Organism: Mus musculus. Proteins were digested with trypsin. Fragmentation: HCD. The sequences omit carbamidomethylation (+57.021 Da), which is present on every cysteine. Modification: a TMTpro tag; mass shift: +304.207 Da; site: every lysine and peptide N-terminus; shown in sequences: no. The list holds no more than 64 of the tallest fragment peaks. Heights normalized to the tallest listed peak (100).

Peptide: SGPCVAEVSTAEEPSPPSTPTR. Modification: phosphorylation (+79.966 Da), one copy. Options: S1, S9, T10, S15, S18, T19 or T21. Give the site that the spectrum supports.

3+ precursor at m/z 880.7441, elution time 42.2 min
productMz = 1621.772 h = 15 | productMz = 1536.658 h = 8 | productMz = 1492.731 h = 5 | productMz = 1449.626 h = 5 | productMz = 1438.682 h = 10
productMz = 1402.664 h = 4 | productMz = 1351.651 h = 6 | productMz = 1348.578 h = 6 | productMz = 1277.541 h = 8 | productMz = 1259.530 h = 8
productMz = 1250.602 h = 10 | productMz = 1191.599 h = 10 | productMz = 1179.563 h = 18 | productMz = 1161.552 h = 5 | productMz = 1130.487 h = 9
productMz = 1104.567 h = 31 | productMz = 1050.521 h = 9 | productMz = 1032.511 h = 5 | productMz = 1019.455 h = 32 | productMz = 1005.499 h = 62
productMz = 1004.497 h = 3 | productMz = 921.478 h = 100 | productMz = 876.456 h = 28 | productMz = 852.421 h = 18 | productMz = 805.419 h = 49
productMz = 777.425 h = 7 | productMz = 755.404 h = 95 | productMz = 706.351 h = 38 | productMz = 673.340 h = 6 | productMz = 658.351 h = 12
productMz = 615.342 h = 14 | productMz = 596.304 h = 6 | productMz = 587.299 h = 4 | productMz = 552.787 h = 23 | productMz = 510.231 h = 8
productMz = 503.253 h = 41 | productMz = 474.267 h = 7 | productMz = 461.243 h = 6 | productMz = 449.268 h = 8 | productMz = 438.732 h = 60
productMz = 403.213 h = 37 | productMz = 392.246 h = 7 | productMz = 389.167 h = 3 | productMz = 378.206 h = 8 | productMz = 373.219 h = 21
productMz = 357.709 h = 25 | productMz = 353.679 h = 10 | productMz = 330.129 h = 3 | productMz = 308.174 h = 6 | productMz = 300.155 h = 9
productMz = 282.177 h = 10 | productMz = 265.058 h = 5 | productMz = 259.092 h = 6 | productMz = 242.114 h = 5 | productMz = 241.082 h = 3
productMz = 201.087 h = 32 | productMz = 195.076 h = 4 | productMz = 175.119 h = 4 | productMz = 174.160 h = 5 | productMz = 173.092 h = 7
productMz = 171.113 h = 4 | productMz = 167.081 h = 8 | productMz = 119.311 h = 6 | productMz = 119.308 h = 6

For y7++ at 378.206, y6 at 658.351 and y7 at 755.404, S15 gives a match and placement on S18 gives none. The ions y7++ at 378.206, y6 at 658.351 and y7 at 755.404 fit S15 and not T19. Supporting ion data: y9++ at 510.231, y9 at 1019.455 and b13 at 1621.772. Fit: S15, not T10. Position of the modification: S15. Written out: SGPCVAEVSTAEEPS[Phospho]PPSTPTR.

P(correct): 0.99
Ions assigned:
* 175.119 = y1
* 373.219 = y3
* 474.267 = y4
* 658.351 = y6
* 755.404 = y7
* 378.206 = y7++
* 1019.455 = y9
* 510.231 = y9++
* 1277.541 = y11
* 1348.578 = y12
* 1449.626 = y13
* 1536.658 = y14
* 392.246 = b1
* 449.268 = b2
* 706.351 = b4
* 805.419 = b5
* 876.456 = b6
* 1005.499 = b7
* 1104.567 = b8
* 1191.599 = b9
* 1492.731 = b12
* 1621.772 = b13
* 921.478 = y9-H3PO4
* 461.243 = y9-H3PO4++
* 1050.521 = y10-H3PO4
* 1130.487 = y10-H2O
* 1179.563 = y11-H3PO4
* 1259.530 = y11-H2O
* 1250.602 = y12-H3PO4
* 1351.651 = y13-H3PO4
* 1438.682 = y14-H3PO4
* 777.425 = a5
* 171.113 = int(VA)
* 173.092 = int(TA)
* 201.087 = int(AE)
* 241.082 = int(EE-H2O)
* 259.092 = int(EE)
* 265.058 = int(PS[Phospho])
* 300.155 = int(VAE)
* 330.129 = int(AEE)
* 389.167 = int(STAE)